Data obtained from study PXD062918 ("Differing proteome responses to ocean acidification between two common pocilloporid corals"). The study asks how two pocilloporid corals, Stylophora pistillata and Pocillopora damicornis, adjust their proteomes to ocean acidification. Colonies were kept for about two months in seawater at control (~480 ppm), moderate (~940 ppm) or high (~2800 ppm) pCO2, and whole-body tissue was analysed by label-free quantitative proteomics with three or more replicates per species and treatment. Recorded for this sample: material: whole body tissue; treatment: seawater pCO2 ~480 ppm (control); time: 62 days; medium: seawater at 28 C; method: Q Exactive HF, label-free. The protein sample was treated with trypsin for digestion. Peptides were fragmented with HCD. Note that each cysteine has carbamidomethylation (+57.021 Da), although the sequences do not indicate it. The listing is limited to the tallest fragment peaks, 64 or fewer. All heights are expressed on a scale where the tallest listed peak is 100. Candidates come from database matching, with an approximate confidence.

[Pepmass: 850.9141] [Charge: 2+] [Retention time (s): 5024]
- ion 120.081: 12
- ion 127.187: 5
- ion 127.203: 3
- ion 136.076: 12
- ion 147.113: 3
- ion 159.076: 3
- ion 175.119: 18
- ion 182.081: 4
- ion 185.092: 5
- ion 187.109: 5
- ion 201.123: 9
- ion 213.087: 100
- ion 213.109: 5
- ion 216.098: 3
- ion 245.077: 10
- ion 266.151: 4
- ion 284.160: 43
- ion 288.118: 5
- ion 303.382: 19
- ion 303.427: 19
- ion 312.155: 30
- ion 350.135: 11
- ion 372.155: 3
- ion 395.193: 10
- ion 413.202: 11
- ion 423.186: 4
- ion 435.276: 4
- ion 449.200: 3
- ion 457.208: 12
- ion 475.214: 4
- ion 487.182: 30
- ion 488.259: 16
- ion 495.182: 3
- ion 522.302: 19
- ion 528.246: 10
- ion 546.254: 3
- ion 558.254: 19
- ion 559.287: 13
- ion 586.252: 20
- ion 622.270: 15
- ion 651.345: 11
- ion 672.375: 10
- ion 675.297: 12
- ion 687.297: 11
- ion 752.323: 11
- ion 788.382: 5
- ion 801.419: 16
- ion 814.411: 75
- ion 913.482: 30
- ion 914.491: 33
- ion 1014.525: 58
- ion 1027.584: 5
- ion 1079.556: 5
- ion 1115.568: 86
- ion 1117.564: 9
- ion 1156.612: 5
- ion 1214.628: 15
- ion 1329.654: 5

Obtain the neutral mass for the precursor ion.
The value is 1699.814 Da, the product of (m/z − 1.00728) and 2.

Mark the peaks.
ion	m/z
y1	175.119
y3	435.276
y4	522.302
y5	651.345
y6	814.411
y7	913.482
y8	1014.525
y9	1115.568
y10	1214.628
y11	1329.654
b3	372.155
b4	487.182
b5	586.252
b6	687.297
a5	558.254
int. PD-CO	185.092
int. VT	201.123
int. PD	213.087
int. PDV	312.155
int. PDVT	413.202
Imm-F	120.081
Imm-Y	136.076
y7 M+1	914.491

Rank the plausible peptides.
{"(-17.03)-QYPDVTTVYESFLR": "99%"}

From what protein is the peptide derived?
Long-chain-fatty-acid--CoA ligase 5 (Acsl5, A0A2B4S486), residues 1078 to 1091.

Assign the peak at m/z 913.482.
Assignment for m/z 913.482: y7, i.e. the last 7 residues (VYESFLR), charge 1+.

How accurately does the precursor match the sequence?
Computed m/z 850.9120, giving +2.5 ppm error.

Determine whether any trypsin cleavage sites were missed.
None present.